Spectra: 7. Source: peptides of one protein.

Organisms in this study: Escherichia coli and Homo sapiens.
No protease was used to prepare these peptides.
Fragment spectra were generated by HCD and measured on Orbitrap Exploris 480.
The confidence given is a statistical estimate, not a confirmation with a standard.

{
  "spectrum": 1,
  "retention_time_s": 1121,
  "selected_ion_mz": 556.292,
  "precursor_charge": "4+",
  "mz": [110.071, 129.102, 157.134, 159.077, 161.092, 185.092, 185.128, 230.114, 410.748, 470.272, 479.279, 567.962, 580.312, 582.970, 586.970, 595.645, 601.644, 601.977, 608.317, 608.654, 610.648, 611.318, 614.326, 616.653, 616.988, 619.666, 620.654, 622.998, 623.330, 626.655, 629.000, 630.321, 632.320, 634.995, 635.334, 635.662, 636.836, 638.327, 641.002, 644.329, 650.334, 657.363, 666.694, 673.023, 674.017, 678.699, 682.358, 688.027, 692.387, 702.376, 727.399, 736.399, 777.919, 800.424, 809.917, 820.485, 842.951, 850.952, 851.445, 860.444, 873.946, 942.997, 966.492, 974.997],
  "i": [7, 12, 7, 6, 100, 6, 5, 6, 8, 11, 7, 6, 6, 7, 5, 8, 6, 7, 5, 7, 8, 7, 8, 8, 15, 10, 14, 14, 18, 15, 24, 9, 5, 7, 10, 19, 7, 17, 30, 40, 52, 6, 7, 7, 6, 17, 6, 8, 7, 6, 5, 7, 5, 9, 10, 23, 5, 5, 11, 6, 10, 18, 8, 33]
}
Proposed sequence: RLKMYKHSNNKAM[+15.9949]TTGAIAA (secure)
Identified fragments:
161.092	y2 +AA
692.387	b5
820.485	b6 +K
410.748	b6^2
479.279	b7^2 +H
636.836	b10^2 +SNN
736.399	b12^2 +KA
809.917	b13^2 +M[+15.9949]
860.444	b14^2 +T
626.655	b16^3 +TG
974.997	b17^2 +A
650.334	b17^3
688.027	b18^3 +I
470.272	b7-H2O^2
727.399	b12-H2O^2
851.445	b14-H2O^2
966.492	b17-NH3^2
157.134	AI-CO internal
159.077	TG internal
185.128	AI internal
230.114	TGA internal
110.071	imm(H)

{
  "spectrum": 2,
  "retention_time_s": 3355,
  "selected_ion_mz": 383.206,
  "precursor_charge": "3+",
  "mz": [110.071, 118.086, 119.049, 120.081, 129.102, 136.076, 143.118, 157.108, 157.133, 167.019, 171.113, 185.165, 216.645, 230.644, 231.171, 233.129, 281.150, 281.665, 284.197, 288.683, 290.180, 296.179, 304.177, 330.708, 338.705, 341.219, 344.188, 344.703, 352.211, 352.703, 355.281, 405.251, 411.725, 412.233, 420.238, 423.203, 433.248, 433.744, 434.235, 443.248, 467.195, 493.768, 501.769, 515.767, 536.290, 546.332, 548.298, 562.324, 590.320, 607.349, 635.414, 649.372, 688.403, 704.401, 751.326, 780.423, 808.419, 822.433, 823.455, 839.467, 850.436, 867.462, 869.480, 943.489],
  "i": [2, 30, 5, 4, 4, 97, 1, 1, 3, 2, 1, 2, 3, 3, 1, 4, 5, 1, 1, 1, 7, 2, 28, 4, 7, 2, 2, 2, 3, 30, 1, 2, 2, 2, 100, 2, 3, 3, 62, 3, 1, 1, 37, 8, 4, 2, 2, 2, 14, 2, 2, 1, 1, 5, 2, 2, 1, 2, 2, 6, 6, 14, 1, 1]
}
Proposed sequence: RRFFPYYV (secure)
Identified fragments:
118.086	y1 +V
281.150	y2 +Y
157.108	b2^2 +RR
230.644	b3^2 +F
607.349	b4 +F
304.177	b4^2
704.401	b5 +P
352.703	b5^2
867.462	b6 +Y
434.235	b6^2
515.767	b7^2 +Y
443.248	b3-NH3
590.320	b4-NH3
344.188	b5-NH3^2
850.436	b6-NH3
839.467	a6
548.298	RFFP internal
120.081	imm(F)
136.076	imm(Y)

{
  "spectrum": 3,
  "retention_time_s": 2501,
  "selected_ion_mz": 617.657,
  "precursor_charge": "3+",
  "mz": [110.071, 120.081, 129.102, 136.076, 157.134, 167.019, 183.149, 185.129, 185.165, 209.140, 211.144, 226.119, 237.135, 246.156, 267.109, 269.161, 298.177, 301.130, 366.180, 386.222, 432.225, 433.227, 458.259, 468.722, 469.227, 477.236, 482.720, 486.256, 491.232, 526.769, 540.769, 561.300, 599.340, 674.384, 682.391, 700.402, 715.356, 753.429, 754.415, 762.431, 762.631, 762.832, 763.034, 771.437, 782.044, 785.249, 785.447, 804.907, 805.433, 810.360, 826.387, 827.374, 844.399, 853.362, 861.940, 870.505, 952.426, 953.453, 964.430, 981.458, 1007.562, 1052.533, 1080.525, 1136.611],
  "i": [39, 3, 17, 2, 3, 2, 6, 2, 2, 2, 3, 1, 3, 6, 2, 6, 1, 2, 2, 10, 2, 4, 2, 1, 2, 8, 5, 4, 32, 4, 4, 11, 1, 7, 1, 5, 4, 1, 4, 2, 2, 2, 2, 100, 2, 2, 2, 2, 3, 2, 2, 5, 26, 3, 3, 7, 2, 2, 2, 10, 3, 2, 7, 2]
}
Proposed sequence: KNMQNVEHVPLSLDRA (secure)
Identified fragments:
246.156	y2 +RA
561.300	y5 +SLD
674.384	y6 +L
771.437	y7 +P
386.222	y7^2
870.505	y8 +V
1007.562	y9 +H
1136.611	y10 +E
804.907	y14^2
861.940	y15^2 +N
715.356	b6
844.399	b7 +E
981.458	b8 +H
491.232	b8^2
1080.525	b9 +V
540.769	b9^2
753.429	y7-H2O
754.415	y7-NH3
226.119	b2-NH3
826.387	b7-H2O
827.374	b7-NH3
964.430	b8-NH3
482.720	b8-NH3^2
1052.533	a9
183.149	PL-CO internal
209.140	HV-CO internal
211.144	PL internal
237.135	HV internal
267.109	EH internal
298.177	PLS internal
366.180	VEH internal
682.391	PLSLDR internal
110.071	imm(H)

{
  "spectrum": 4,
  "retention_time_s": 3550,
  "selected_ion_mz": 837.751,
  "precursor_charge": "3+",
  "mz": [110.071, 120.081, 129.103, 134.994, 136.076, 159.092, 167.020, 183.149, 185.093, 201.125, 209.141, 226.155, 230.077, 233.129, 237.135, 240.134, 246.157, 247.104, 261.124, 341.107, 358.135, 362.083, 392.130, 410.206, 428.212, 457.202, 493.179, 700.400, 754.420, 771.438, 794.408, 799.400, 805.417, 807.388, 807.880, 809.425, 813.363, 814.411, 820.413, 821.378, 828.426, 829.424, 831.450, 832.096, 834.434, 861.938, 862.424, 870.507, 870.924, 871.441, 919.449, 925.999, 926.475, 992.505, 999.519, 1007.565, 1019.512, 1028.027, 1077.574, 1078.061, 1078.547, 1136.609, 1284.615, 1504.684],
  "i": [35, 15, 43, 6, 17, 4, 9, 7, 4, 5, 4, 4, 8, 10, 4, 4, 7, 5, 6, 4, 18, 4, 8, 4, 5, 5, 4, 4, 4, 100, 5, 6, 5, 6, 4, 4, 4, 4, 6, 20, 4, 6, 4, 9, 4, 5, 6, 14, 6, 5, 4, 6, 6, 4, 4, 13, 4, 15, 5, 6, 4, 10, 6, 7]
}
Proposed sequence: DNQVGFKNMQNVEHVPLSLDRA (secure)
Identified fragments:
246.157	y2 +RA
771.438	y7
870.507	y8 +V
1007.565	y9 +H
1136.609	y10 +E
861.938	y15^2
999.519	y17^2 +FK
1028.027	y18^2 +G
1077.574	y19^2 +V
230.077	b2 +DN
358.135	b3 +Q
457.202	b4 +V
1504.684	b13
821.378	b14^2 +H
870.924	b15^2 +V
919.449	b16^2 +P
1019.512	b18^2 +LS
754.420	y7-NH3
341.107	b3-NH3
201.125	LS internal
209.141	HV-CO internal
237.135	HV internal
110.071	imm(H)
120.081	imm(F)

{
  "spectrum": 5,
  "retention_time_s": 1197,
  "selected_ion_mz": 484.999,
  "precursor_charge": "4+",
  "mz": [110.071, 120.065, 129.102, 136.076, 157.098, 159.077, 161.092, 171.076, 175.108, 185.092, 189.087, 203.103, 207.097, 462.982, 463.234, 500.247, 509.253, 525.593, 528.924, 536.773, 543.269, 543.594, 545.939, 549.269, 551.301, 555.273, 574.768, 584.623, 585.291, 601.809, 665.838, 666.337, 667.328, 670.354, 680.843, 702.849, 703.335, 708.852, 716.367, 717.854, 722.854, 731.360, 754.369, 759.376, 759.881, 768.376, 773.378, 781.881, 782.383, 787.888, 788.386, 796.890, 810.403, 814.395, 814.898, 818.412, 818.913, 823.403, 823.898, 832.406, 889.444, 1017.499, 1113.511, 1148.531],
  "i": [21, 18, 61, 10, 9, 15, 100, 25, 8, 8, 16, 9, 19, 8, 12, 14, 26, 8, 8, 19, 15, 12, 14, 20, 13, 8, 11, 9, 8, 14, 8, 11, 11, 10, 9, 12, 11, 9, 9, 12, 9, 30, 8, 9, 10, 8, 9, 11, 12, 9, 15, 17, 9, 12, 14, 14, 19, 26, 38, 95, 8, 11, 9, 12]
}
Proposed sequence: KMYKHSNNKAMTTGAIAA (secure)
Identified fragments:
161.092	y2 +AA
551.301	b4
889.444	b7 +HSN
601.809	b10^2 +NKA
667.328	b11^2 +M
717.854	b12^2 +T
768.376	b13^2 +T
796.890	b14^2 +G
832.406	b15^2 +A
555.273	b15^3
203.103	b3-H2O^2
670.354	b5-H2O
708.852	b12-H2O^2
759.376	b13-H2O^2
787.888	b14-H2O^2
823.403	b15-H2O^2
823.898	b15-NH3^2
159.077	TG internal
110.071	imm(H)
136.076	imm(Y)
759.881	b13-H2O^2+i
788.386	b14-H2O^2+i

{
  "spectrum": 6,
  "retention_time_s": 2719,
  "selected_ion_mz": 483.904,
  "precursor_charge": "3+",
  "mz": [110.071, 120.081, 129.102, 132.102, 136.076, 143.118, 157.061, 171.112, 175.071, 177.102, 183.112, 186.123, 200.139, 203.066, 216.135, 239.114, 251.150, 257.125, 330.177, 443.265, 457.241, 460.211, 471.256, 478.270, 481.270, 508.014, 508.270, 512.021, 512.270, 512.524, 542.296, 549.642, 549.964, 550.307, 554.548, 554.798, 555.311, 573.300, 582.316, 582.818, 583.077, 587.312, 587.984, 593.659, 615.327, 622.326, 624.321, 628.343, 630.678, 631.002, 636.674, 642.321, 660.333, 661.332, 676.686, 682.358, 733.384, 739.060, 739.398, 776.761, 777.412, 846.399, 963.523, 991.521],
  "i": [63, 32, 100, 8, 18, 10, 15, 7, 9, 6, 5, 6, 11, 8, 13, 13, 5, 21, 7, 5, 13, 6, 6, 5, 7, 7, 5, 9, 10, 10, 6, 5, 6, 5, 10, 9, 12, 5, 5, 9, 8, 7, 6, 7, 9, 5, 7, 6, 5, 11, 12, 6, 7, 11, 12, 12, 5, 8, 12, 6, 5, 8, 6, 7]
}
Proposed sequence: SDTRLSEGFSIHT (secure)
Identified fragments:
257.125	y2 +HT
457.241	y4 +SI
661.332	y6 +GF
624.321	y11^2
203.066	b2 +SD
460.211	b4 +TR
573.300	b5 +L
660.333	b6 +S
846.399	b8 +EG
239.114	y2-H2O
642.321	b6-H2O
175.071	a2
110.071	imm(H)
120.081	imm(F)

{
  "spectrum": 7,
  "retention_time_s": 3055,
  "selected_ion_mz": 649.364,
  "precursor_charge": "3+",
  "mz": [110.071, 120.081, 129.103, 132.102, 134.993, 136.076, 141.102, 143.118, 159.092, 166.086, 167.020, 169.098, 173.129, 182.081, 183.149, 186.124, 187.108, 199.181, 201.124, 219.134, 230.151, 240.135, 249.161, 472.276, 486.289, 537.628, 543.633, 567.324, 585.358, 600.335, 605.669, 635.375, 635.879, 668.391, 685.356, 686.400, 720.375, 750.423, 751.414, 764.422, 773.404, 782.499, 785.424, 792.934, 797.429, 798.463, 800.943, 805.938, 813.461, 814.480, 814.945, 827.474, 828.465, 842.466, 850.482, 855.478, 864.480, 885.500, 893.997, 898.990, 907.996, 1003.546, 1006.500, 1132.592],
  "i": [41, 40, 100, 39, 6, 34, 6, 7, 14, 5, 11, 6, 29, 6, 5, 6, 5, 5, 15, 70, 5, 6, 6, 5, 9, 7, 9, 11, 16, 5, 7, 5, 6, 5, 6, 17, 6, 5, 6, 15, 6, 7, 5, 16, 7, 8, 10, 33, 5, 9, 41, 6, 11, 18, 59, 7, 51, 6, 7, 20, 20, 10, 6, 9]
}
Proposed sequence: RICIVTKEGIREETVSL (secure)
Identified fragments:
132.102	y1 +L
219.134	y2 +S
1003.546	y9
1132.592	y10 +E
187.108	b3^2 +RIC
486.289	b4 +I
585.358	b5 +V
686.400	b6 +T
472.276	b8^2 +KE
635.375	b11^2 +GIR
764.422	b13^2 +EE
814.945	b14^2 +T
864.480	b15^2 +V
907.996	b16^2 +S
201.124	y2-H2O
668.391	b6-H2O
805.938	b14-H2O^2
855.478	b15-H2O^2
898.990	b16-H2O^2
635.879	b11^2+i

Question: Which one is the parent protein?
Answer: Proteasome subunit beta type-1 (PSMB1, P20618, Homo sapiens).

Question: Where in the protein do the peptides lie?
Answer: SDTRLSEGFSIHT (53-65), RLKMYKHSNNKAMTTGAIAA (99-118), KMYKHSNNKAMTTGAIAA (101-118), RRFFPYYV (127-134), DNQVGFKNMQNVEHVPLSLDRA (178-199), KNMQNVEHVPLSLDRA (184-199), RICIVTKEGIREETVSL (222-238).

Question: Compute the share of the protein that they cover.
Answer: The covered part amounts to 80 of 241 residues (33%).